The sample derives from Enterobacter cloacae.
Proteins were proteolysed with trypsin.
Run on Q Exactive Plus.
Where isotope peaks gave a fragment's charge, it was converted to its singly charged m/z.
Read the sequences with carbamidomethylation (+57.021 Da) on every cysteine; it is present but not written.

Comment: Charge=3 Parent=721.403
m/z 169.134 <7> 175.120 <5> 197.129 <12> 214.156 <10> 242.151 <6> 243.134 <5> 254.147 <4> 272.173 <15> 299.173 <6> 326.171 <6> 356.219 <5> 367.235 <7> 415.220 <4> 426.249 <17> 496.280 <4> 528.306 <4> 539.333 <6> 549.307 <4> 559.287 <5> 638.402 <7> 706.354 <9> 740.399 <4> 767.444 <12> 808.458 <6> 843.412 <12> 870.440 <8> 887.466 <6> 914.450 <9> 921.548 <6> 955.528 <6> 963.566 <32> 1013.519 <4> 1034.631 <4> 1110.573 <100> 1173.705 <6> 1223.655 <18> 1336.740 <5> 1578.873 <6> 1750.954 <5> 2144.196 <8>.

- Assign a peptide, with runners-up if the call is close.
  QLGITALELLPVAHFASEPR
Estimated confidence: near certain, 99%
Alternative assignments: none close

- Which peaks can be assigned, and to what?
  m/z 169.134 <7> [int(PV-CO)] 175.120 <5> [y1] 197.129 <12> [int(PV)] 214.156 <10> [a2] 242.151 <6> [b2] 243.134 <5> [int(LE)] 254.147 <4> [none] 272.173 <15> [y2] 299.173 <6> [b3] 326.171 <6> [none] 356.219 <5> [int(LEL)] 367.235 <7> [none] 415.220 <4> [int(TALE)] 426.249 <17> [none] 496.280 <4> [b5-NH3] 528.306 <4> [none] 539.333 <6> [none] 549.307 <4> [none] 559.287 <5> [y5] 638.402 <7> [none] 706.354 <9> [y6] 740.399 <4> [none] 767.444 <12> [none] 808.458 <6> [b8-H2O] 843.412 <12> [y7] 870.440 <8> [none] 887.466 <6> [none] 914.450 <9> [y8] 921.548 <6> [b9-H2O] 955.528 <6> [none] 963.566 <32> [none] 1013.519 <4> [y9] 1034.631 <4> [b10-H2O] 1110.573 <100> [y10] 1173.705 <6> [none] 1223.655 <18> [y11] 1336.740 <5> [y12] 1578.873 <6> [y14] 1750.954 <5> [y16] 2144.196 <8> [none].

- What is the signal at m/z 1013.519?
  That peak, m/z 1013.519, is y9: the last 9 residues (VAHFASEPR), charge 1+.

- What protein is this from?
  Glycogen debranching enzyme (glgX, A0A7H8UF33), residues 190 to 209.